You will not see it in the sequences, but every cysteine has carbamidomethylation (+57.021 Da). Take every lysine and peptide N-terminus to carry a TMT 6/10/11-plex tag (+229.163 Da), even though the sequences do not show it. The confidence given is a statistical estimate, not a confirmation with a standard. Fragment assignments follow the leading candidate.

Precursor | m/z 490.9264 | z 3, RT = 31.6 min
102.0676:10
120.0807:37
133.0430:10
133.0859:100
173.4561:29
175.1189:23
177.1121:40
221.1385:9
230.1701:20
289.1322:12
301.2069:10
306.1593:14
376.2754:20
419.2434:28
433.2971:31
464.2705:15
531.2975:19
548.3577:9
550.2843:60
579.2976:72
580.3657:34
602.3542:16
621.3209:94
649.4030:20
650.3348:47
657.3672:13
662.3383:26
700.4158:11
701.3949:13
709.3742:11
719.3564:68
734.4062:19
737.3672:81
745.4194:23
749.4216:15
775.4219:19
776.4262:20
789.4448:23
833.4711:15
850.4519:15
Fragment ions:
175.1189	y1 +R
306.1593	y2 +M
419.2434	y3 +L
550.2843	y4 +M
621.3209	y5 +A
734.4062	y6 +L
301.2069	b1 +A
464.2705	b2 +Y
579.2976	b3 +D
650.3348	b4 +A
737.3672	b5 +S
850.4519	b6 +L
289.1322	y2-NH3
719.3564	b5-H2O
709.3742	a5
230.1701	intact tag
Ranking:
1) AYDASLAMLMR: 0.99
Calculated mass: 1469.7573 Da; Precursor error: +0.0 ppm; Cleavages seen: 10 of 10; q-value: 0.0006; Measured neutral mass: 1469.757 Da
Likely interfering peptide: ATEMLIFGK, charge 3, m/z 489.96; its peaks: y1 376.2754, y2 433.2971, b3 531.2975, y3 580.3657, b4 662.3383, b5 775.4219

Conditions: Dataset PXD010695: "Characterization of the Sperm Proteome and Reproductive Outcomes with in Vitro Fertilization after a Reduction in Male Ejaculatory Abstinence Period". This one is from Homo sapiens. Digestion: trypsin. The measurements used Orbitrap Fusion as the mass spectrometer and HCD for fragmentation.